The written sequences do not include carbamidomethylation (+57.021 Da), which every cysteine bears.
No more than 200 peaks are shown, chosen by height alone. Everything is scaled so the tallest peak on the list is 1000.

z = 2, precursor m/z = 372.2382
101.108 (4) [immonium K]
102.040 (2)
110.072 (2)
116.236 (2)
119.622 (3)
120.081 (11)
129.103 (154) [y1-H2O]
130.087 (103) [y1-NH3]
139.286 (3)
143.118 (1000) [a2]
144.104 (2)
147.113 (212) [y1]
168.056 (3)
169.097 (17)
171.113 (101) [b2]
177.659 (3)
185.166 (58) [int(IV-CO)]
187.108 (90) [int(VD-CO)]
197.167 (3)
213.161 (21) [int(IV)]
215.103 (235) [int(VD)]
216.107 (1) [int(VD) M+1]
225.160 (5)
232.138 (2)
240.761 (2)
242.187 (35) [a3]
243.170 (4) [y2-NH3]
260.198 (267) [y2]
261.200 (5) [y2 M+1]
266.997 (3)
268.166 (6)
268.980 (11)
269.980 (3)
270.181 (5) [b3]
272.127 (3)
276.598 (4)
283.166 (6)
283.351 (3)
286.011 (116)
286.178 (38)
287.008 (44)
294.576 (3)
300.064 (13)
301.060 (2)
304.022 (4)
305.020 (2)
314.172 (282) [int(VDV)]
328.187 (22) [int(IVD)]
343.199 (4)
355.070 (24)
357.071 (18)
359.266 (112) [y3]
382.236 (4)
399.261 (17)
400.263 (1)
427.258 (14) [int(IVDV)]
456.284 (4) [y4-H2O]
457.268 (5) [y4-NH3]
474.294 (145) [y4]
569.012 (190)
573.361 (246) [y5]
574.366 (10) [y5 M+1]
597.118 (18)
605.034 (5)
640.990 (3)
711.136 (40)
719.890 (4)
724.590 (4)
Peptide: GIVDVLK (prob. 0.99)
Mods: none; Formula: C34H62N8O10; Calculated monoisotopic mass: 742.4589 Da; Error: +4.0 ppm; Share of listed intensity explained: 83%; Cleavages seen: 5 of 6; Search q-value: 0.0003; Precursor neutral mass: 742.462 Da; Order not shown by the fragments: G1-I2

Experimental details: Proteins were cut into peptides with trypsin. MS instrument: Q Exactive.